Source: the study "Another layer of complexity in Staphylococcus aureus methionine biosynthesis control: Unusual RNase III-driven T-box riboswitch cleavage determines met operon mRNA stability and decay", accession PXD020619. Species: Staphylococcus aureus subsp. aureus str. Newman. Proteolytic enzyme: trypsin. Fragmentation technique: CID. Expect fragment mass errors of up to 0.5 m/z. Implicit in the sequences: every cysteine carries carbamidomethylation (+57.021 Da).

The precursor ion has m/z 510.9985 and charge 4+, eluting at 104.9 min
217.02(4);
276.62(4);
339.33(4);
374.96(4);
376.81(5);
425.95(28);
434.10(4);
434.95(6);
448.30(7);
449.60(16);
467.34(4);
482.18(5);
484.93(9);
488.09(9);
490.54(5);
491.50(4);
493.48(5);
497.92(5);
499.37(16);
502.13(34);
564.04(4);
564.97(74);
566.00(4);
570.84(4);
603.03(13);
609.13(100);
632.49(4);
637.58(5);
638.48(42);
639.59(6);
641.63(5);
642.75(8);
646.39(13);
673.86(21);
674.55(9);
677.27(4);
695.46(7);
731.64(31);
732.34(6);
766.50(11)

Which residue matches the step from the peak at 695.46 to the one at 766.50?
The observed gap, 71.04, agrees with the residue mass of alanine (A), 71.04.

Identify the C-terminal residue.
R (arginine).

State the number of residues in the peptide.
Number of residues: 16.

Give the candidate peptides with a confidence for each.
DTNK[Label:13C(6)15N(2)]IDAFMEHVFYHR[Label:13C(6)15N(4)] - 99%

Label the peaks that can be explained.
425.95 y(9)(3+) or y(6)-18(2+); 488.09 y(11)(3+); 499.37 y(7)(2+); 564.97 y(8)(2+); 609.13 y(14)(3+); 632.49 y(4); 638.48 y(9)(2+); 673.86 y(10)(2+); 695.46 b(6); 731.64 y(11)(2+) or y(5); 766.50 b(7)

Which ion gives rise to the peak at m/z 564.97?
The peak at m/z 564.97 is assigned to y(8)(2+), which represents the last 8 residues (MEHVFYHR), charge 2+.